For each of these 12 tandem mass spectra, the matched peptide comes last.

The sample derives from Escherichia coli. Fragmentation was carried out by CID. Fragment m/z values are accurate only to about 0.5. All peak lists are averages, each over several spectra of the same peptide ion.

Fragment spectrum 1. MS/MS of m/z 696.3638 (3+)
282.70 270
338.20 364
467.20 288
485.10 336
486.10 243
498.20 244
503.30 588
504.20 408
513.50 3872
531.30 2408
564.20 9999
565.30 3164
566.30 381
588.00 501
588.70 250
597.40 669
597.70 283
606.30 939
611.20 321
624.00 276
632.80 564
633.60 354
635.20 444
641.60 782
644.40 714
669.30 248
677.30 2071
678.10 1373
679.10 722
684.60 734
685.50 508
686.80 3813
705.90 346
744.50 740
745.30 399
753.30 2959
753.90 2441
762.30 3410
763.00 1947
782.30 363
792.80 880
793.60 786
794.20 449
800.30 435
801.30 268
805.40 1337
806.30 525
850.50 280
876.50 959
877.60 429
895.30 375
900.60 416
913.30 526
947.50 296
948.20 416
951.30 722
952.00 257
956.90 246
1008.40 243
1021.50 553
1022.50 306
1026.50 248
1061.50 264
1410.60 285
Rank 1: DATTNPSLILNAAQIPEYR (prob. 0.99)
Share of listed intensity explained: 65%
Backbone bonds with an ion: 13 of 18
Annotated peaks: 338.20: y2, 467.20: y3, 485.10: b5-H2O, 503.30: b5, 513.50: b10++, 531.30: y9++, 564.20: y4, 565.30: y4 iso1, 588.00: y10++, 606.30: b12++, 644.40: y11++, 669.30: b7-H2O, 677.30: y5, 705.90: b14++, 744.50: y13++, 753.30: b15-H2O++, 762.30: b15++, 782.30: b8-H2O, 792.80: y14++, 800.30: b8, 801.30: b8 iso1, 805.40: y6, 806.30: y6 iso1, 876.50: y7, 877.60: y7 iso1, 900.60: y16++, 913.30: b9, 947.50: y8, 1026.50: b10, 1061.50: y9, 1410.60: b14

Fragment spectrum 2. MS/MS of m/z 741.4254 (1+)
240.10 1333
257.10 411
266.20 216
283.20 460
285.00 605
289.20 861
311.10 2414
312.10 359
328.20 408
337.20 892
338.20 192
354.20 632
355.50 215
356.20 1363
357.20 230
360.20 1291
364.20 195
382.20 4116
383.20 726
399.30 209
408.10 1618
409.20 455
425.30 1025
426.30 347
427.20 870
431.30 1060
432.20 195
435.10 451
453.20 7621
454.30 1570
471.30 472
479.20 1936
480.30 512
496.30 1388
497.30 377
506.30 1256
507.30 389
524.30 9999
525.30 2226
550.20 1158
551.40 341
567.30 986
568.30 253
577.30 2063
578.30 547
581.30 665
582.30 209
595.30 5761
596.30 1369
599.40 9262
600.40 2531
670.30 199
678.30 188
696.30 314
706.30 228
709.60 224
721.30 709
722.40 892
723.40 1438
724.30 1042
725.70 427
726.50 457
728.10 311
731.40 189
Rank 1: AAPAAAAAK (prob. 0.99)
Share of listed intensity explained: 74%
Backbone bonds with an ion: 7 of 8
Annotated peaks: 240.10: b3, 289.20: y3, 311.10: b4, 360.20: y4, 382.20: b5, 383.20: b5 iso1, 425.30: a6, 431.30: y5, 432.20: y5 iso1, 453.20: b6, 454.30: b6 iso1, 496.30: a7, 506.30: b7-H2O, 507.30: b7-H2O iso1, 524.30: b7, 525.30: b7 iso1, 567.30: a8, 577.30: b8-H2O, 578.30: b8-H2O iso1, 595.30: b8, 596.30: b8 iso1, 599.40: y7, 600.40: y7 iso1, 723.40: parent-H2O

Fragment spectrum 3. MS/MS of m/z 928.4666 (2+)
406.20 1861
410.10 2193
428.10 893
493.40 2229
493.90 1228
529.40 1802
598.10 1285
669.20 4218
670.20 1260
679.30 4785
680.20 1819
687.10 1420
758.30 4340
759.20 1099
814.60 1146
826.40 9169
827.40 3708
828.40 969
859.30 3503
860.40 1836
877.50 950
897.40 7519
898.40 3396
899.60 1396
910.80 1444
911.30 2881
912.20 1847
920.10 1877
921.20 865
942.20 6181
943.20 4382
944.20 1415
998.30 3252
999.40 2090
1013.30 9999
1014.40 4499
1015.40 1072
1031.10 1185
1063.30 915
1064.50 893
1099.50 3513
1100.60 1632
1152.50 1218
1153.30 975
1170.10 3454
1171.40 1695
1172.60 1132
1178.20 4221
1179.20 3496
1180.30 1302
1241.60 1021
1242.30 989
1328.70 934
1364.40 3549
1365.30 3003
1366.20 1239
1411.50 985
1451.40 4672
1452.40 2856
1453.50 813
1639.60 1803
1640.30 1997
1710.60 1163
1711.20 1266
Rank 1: (ac)-GITITSAATTAFWSGMAK (prob. 0.99)
Share of listed intensity explained: 30%
Backbone bonds with an ion: 8 of 17
Annotated peaks: 406.20: y4, 679.30: y6, 680.20: y6 iso1, 826.40: y7, 827.40: y7 iso1, 897.40: y8, 898.40: y8 iso1, 998.30: y9, 999.40: y9 iso1, 1099.50: y10, 1100.60: y10 iso1, 1152.50: y11-H2O, 1153.30: y11-H2O iso1, 1241.60: y12, 1328.70: y13

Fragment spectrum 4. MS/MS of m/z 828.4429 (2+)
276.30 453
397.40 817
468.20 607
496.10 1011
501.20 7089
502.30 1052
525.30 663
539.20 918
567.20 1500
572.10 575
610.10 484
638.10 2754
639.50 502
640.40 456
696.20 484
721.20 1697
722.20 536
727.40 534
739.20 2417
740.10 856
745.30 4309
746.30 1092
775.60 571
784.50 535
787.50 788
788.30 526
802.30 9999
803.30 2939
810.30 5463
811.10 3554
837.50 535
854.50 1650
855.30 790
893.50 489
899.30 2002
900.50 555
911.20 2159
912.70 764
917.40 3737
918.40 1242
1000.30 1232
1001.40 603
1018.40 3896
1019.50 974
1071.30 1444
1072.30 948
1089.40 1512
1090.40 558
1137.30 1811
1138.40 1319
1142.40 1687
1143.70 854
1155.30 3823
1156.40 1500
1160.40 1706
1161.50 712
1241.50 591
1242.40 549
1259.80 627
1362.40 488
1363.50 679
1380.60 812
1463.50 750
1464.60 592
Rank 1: AILVVAATDGPM(ox)PQTR (prob. 0.99)
Share of listed intensity explained: 75%
Backbone bonds with an ion: 9 of 15
Annotated peaks: 276.30: y2, 397.40: b4, 468.20: a5, 496.10: b5, 501.20: y4, 502.30: y4 iso1, 539.20: a6, 567.20: b6, 638.10: b7, 721.20: b8-H2O, 722.20: b8-H2O iso1, 739.20: b8, 740.10: b8 iso1, 745.30: y6, 746.30: y6 iso1, 802.30: y7, 803.30: y7 iso1, 854.50: b9, 893.50: b10-H2O, 899.30: y8-H2O, 911.20: b10, 917.40: y8, 918.40: y8 iso1, 1000.30: y9-H2O, 1018.40: y9, 1019.50: y9 iso1, 1071.30: y10-H2O, 1072.30: y10-H2O iso1, 1089.40: y10, 1090.40: y10 iso1, 1142.40: y11-H2O, 1155.30: b12, 1156.40: b12 iso1, 1160.40: y11, 1161.50: y11 iso1, 1241.50: y12-H2O, 1363.50: b14-NH3, 1380.60: b14, 1463.50: b15-H2O

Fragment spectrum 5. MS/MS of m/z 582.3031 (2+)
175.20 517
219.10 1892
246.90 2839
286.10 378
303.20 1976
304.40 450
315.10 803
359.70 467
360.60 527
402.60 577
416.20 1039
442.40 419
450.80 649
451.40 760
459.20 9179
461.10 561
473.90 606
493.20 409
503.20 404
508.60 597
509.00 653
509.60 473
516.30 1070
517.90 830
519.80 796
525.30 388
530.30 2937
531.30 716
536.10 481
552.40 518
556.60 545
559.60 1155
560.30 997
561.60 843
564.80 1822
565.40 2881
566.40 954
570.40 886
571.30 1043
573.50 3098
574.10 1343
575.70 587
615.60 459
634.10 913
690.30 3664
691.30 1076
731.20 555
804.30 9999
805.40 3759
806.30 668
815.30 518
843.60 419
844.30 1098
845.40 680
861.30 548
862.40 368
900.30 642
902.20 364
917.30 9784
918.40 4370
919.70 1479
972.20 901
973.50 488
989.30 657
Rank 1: FVINC(cam)NLQR (prob. 0.99)
Share of listed intensity explained: 69%
Backbone bonds with an ion: 7 of 8
Annotated peaks: 175.20: y1, 219.10: a2, 246.90: b2, 286.10: y2-NH3, 303.20: y2, 402.60: y6++, 416.20: y3, 459.20: y7++, 530.30: y4, 531.30: y4 iso1, 573.50: parent-H2O++, 574.10: parent-NH3++, 634.10: b5, 690.30: y5, 691.30: y5 iso1, 731.20: b6-NH3, 804.30: y6, 805.40: y6 iso1, 844.30: b7-NH3, 845.40: b7-NH3 iso1, 861.30: b7, 862.40: b7 iso1, 900.30: y7-NH3, 917.30: y7, 918.40: y7 iso1, 989.30: b8

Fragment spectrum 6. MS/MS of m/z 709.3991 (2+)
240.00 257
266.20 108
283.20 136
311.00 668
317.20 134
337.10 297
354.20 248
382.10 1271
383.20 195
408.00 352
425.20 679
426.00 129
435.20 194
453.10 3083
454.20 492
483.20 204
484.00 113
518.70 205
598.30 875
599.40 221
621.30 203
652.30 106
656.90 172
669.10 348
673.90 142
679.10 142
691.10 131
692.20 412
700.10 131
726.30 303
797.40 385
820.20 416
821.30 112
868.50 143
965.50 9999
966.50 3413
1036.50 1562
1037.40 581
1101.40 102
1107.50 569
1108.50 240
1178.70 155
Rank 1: APAAAAPAAQPALAAR (prob. 0.99)
Share of listed intensity explained: 89%
Backbone bonds with an ion: 7 of 15
Annotated peaks: 240.00: b3, 311.00: b4, 354.20: a5, 382.10: b5, 383.20: b5 iso1, 425.20: a6, 453.10: b6, 454.20: b6 iso1, 518.70: y11++, 598.30: y6, 599.40: y6 iso1, 621.30: b8, 692.20: b9, 726.30: y7, 797.40: y8, 820.20: b10, 821.30: b10 iso1, 965.50: y10, 966.50: y10 iso1, 1036.50: y11, 1037.40: y11 iso1, 1107.50: y12, 1108.50: y12 iso1

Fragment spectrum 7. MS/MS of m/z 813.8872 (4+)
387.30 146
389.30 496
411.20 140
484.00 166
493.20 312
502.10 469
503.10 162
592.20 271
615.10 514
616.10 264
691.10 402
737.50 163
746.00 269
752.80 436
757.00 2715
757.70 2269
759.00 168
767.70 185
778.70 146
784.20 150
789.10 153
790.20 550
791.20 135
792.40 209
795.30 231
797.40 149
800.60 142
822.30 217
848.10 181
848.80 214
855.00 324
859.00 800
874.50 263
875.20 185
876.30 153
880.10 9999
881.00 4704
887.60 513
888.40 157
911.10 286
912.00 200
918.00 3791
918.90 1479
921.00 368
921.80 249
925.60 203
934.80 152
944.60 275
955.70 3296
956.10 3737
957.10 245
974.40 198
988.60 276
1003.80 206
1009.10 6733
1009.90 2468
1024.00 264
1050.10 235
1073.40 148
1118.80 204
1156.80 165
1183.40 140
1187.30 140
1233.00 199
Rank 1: DIC(cam)LIPASAHGTNPASAHM(ox)AGM(ox)QVVVVAC(cam)DK (prob. 0.90)
Share of listed intensity explained: 51%
Backbone bonds with an ion: 8 of 30
Annotated peaks: 493.20: y4, 502.10: b4, 503.10: b4 iso1, 592.20: y5, 615.10: b5, 616.10: b5 iso1, 691.10: y6, 790.20: y7, 791.20: y7 iso1, 859.00: y16-H2O++, 880.10: y26+++, 918.00: y27+++, 955.70: y28+++, 1009.10: y19++

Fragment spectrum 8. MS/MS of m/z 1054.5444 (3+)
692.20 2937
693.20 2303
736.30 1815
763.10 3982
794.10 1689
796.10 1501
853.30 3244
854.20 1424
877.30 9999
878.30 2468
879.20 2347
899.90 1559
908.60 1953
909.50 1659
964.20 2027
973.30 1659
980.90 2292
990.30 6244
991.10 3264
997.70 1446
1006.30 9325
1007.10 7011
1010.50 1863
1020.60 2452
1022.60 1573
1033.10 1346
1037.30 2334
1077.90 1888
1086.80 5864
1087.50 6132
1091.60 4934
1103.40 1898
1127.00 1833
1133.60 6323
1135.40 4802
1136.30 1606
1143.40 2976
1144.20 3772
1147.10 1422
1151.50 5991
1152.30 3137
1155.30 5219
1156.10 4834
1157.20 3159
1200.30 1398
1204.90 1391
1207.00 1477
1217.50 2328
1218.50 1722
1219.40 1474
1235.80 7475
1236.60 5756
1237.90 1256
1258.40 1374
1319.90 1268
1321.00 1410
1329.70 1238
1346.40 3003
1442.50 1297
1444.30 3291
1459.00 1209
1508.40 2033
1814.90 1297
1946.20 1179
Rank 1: FLYDTNVGAGLPVIENLQNLLNAGDELMK (prob. 0.90)
Share of listed intensity explained: 46%
Backbone bonds with an ion: 12 of 28
Annotated peaks: 692.20: y6, 736.30: b6-H2O, 763.10: y7, 853.30: b7, 854.20: b7 iso1, 877.30: y8, 878.30: y8 iso1, 973.30: b18++ or y9-NH3, 990.30: y9, 1006.30: y18++, 1086.80: b20++, 1103.40: y10, 1127.00: y21++, 1143.40: b21++, 1151.50: b11, 1152.30: b11 iso1, 1155.30: y22++, 1200.30: b22++, 1204.90: y23++, 1217.50: y11, 1218.50: y11 iso1, 1235.80: b23++, 1508.40: b28++, 1814.90: y16

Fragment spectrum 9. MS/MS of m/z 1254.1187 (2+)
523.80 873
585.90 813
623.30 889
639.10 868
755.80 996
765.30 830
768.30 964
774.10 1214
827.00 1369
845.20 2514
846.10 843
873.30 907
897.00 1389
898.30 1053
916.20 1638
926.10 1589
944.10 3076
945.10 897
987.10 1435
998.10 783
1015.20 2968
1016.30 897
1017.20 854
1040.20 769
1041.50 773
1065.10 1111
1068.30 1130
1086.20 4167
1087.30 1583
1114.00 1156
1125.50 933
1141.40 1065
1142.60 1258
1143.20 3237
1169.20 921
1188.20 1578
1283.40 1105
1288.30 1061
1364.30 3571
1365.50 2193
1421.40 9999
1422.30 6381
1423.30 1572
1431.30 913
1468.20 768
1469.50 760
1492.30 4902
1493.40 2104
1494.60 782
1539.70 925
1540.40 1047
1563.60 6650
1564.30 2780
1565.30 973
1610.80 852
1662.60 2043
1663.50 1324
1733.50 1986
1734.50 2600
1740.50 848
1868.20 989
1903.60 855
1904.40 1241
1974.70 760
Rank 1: FGVSAAAAVAVAAGPVEAAEEKTEFD (prob. 0.99)
Share of listed intensity explained: 74%
Backbone bonds with an ion: 12 of 25
Annotated peaks: 585.90: b7-H2O, 639.10: y5, 774.10: b9, 827.00: b10-H2O, 845.20: b10, 846.10: b10 iso1, 897.00: y7, 916.20: a11, 926.10: b11-H2O, 944.10: b11, 945.10: b11 iso1, 987.10: a12, 998.10: b12-NH3, 1015.20: b12, 1016.30: b12 iso1, 1040.20: b23-H2O++, 1068.30: b13-H2O, 1086.20: b13, 1087.30: b13 iso1, 1114.00: b24++, 1143.20: b14, 1364.30: y12, 1365.50: y12 iso1, 1421.40: y13, 1422.30: y13 iso1, 1492.30: y14, 1493.40: y14 iso1, 1539.70: b18, 1563.60: y15, 1662.60: y16, 1663.50: y16 iso1, 1733.50: y17, 1734.50: y17 iso1, 1903.60: y19, 1904.40: y19 iso1, 1974.70: y20

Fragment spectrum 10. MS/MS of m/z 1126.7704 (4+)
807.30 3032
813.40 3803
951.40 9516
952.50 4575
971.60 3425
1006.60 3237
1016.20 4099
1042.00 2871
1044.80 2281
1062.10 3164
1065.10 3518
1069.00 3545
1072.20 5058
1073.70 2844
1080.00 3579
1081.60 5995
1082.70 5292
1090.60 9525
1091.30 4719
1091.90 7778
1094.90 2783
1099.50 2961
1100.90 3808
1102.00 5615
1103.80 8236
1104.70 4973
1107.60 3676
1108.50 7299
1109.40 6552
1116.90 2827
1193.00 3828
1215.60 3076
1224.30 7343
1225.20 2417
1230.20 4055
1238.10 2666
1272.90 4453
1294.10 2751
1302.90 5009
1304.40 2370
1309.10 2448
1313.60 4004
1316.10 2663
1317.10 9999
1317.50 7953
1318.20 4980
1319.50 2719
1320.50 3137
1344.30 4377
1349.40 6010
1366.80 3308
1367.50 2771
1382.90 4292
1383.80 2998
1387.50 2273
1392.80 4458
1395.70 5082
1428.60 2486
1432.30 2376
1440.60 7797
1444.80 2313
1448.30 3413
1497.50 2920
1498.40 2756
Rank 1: AMQEVLQQFAHVKDFVWC(cam)QEEPLNQGAWYC(cam)SQHHFR (prob. 0.90)
Share of listed intensity explained: 17%
Backbone bonds with an ion: 10 of 35
Annotated peaks: 971.60: y7, 1224.30: y19++, 1238.10: b20++, 1302.90: b21++, 1316.10: y31+++, 1317.10: y20++, 1320.50: y9, 1366.80: y21++, 1440.60: y22++, 1497.50: y23++

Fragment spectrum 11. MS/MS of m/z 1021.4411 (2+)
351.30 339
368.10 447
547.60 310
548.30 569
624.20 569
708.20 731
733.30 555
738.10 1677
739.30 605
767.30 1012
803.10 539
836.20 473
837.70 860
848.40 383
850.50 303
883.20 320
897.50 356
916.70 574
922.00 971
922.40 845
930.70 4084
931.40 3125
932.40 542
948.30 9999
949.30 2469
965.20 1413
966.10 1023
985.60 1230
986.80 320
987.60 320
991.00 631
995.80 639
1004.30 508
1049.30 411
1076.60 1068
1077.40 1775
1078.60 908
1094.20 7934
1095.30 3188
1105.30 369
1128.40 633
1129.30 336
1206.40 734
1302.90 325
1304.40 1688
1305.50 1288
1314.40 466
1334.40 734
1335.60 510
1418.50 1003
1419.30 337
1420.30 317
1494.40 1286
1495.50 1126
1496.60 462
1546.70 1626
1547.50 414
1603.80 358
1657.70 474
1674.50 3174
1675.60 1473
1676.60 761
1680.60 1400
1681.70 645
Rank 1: DFVWC(cam)QEEPLNQGAWY (prob. 0.99)
Share of listed intensity explained: 66%
Backbone bonds with an ion: 10 of 15
Annotated peaks: 368.10: y2, 624.20: y5, 708.20: b5, 738.10: y6, 836.20: b6, 948.30: y8, 949.30: y8 iso1, 965.20: b7, 966.10: b7 iso1, 1077.40: y9, 1078.60: y9 iso1, 1094.20: b8, 1095.30: b8 iso1, 1206.40: y10, 1304.40: b10, 1305.50: b10 iso1, 1334.40: y11, 1335.60: y11 iso1, 1418.50: b11, 1419.30: b11 iso1, 1494.40: y12, 1495.50: y12 iso1, 1546.70: b12, 1547.50: b12 iso1, 1674.50: b14, 1675.60: b14 iso1, 1680.60: y13, 1681.70: y13 iso1

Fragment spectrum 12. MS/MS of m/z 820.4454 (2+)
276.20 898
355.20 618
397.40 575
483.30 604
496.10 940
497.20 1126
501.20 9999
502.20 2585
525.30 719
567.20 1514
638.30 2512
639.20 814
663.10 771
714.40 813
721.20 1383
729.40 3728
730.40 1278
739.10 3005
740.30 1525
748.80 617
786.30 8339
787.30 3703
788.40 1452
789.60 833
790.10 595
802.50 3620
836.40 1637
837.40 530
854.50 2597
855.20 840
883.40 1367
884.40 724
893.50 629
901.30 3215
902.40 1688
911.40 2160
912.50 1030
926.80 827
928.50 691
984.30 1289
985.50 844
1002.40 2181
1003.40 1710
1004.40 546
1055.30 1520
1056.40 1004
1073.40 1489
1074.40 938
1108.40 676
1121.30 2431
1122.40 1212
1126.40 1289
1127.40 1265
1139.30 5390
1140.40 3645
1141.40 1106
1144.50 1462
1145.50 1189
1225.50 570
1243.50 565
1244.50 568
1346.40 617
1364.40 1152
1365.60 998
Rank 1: AILVVAATDGPMPQTR (prob. 0.99)
Share of listed intensity explained: 57%
Backbone bonds with an ion: 9 of 15
Annotated peaks: 276.20: y2, 483.30: y4-H2O, 501.20: y4, 502.20: y4 iso1, 567.20: b6, 638.30: b7, 639.20: b7 iso1, 729.40: y6, 730.40: y6 iso1, 786.30: y7, 787.30: y7 iso1, 836.40: b9-H2O, 854.50: b9, 883.40: a10 or y8-H2O, 893.50: b10-H2O, 901.30: y8, 902.40: y8 iso1, 911.40: b10, 912.50: b10 iso1, 1002.40: y9, 1003.40: y9 iso1, 1073.40: y10, 1074.40: y10 iso1, 1126.40: y11-H2O, 1144.50: y11, 1145.50: y11 iso1, 1225.50: y12-H2O, 1243.50: y12